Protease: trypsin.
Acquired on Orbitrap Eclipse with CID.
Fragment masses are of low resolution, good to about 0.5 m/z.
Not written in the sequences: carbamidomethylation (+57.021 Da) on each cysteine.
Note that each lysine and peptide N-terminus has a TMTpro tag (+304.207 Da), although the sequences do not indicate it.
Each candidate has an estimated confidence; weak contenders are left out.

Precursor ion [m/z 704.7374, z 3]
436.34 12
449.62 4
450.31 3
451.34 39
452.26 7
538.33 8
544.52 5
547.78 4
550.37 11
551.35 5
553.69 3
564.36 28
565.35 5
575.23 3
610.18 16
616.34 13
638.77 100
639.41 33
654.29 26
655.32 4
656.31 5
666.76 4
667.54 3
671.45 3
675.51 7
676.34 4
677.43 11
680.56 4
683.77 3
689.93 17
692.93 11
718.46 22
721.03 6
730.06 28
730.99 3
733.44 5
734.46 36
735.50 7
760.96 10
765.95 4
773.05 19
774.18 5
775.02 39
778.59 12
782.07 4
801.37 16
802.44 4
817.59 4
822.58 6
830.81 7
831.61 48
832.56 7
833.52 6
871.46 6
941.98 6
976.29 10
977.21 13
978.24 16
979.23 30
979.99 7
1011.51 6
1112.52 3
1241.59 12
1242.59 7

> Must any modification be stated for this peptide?
No, nothing to report.

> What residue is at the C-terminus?
It is lysine (K).

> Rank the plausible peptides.
1. FSDFPLTEHGLIK - high, 99%

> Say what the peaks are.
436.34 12 y5^2
449.62 4 unassigned
450.31 3 unassigned
451.34 39 y1
452.26 7 unassigned
538.33 8 unassigned
544.52 5 unassigned
547.78 4 b7-H2O^2
550.37 11 unassigned
551.35 5 unassigned
553.69 3 unassigned
564.36 28 y2
565.35 5 y2+i
575.23 3 unassigned
610.18 16 unassigned
616.34 13 unassigned
638.77 100 unassigned
639.41 33 unassigned
654.29 26 b3
655.32 4 b3+i
656.31 5 y9^2
666.76 4 unassigned
667.54 3 unassigned
671.45 3 unassigned
675.51 7 unassigned
676.34 4 unassigned
677.43 11 y3
680.56 4 unassigned
683.77 3 unassigned
689.93 17 b9^2
692.93 11 unassigned
718.46 22 b10^2
721.03 6 unassigned
730.06 28 y10^2
730.99 3 unassigned
733.44 5 unassigned
734.46 36 y4
735.50 7 y4+i
760.96 10 unassigned
765.95 4 unassigned
773.05 19 unassigned
774.18 5 unassigned
775.02 39 b11^2
778.59 12 y11-H2O^2
782.07 4 unassigned
801.37 16 b4
802.44 4 b4+i
817.59 4 unassigned
822.58 6 unassigned
830.81 7 unassigned
831.61 48 b12^2
832.56 7 unassigned
833.52 6 unassigned
871.46 6 y5
941.98 6 unassigned
976.29 10 unassigned
977.21 13 unassigned
978.24 16 unassigned
979.23 30 unassigned
979.99 7 unassigned
1011.51 6 b6
1112.52 3 b7
1241.59 12 b8
1242.59 7 b8+i

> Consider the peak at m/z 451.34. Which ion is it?
You are looking at y1 at m/z 451.34, which corresponds to the last residue (K), charge 1+.

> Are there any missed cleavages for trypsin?
Zero.